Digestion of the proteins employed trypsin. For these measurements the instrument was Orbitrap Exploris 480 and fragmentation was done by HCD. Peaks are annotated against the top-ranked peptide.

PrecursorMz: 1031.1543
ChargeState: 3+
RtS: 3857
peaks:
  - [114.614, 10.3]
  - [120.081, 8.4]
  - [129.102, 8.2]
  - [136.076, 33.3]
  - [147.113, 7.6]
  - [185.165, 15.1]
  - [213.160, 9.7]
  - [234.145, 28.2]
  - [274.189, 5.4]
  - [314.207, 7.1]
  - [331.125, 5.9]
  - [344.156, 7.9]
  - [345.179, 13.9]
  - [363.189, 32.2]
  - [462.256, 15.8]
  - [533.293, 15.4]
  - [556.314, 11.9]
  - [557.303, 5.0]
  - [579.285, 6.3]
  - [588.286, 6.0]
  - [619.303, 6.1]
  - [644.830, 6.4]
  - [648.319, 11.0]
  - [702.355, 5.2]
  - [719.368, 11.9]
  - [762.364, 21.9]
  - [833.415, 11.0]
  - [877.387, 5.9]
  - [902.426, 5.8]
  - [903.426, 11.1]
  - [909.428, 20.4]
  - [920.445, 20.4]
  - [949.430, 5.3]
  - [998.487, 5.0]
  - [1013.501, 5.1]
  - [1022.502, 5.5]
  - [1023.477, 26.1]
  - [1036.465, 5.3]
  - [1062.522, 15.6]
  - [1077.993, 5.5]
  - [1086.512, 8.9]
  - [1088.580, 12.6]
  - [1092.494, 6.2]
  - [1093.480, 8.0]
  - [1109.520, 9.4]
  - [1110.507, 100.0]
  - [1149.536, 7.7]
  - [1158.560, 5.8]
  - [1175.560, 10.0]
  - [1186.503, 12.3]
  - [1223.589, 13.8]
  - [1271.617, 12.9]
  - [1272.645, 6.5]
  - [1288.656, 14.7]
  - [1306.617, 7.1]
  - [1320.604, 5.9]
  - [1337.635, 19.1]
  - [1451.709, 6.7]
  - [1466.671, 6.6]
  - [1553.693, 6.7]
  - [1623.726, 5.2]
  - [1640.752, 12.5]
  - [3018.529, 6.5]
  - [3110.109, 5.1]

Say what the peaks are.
[(147.113, "y1"), (234.145, "y2"), (363.189, "y3"), (462.256, "y4"), (533.293, "y5"), (648.319, "y6"), (762.364, "y7"), (909.428, "y8"), (1023.477, "y9"), (1110.507, "y10"), (1223.589, "y11"), (1337.635, "y12"), (1466.671, "y13"), (1553.693, "y14"), (1640.752, "y15"), (1086.512, "y20 2+"), (213.160, "b2"), (314.207, "b3"), (556.314, "b5"), (719.368, "b6"), (833.415, "b7"), (920.445, "b8"), (1175.560, "b11"), (1288.656, "b12"), (1451.709, "b13"), (129.102, "y1-H2O"), (345.179, "y3-H2O"), (1092.494, "y10-H2O"), (1093.480, "y10-NH3"), (1320.604, "y12-NH3"), (1623.726, "y15-NH3"), (1077.993, "y20-NH3 2+"), (702.355, "b6-NH3"), (902.426, "b8-H2O"), (903.426, "b8-NH3"), (1271.617, "b12-NH3"), (185.165, "a2"), (331.125, "SEN internal"), (344.156, "TNQ internal"), (120.081, "Imm-F"), (136.076, "Imm-Y")]

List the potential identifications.
VITNQYNSPTGLYSSENISNFNN[Deamidated]AVESK
P(correct): 95%
Next best: n/a

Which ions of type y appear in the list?
y1, y2, y3, y4, y5, y6, y7, y8, y9, y10, y11, y12, y13, y14, y15 and y20.

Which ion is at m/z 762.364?
The ion y7 gives the peak at m/z 762.364; it corresponds to the last 7 residues (NNAVESK), charge 1+.

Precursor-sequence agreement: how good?
Expected m/z 1031.1545; deviation -0.2 ppm.

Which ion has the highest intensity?
For m/z 1110.507, the assignment is y10: the last 10 residues (SNFNNAVESK), charge 1+.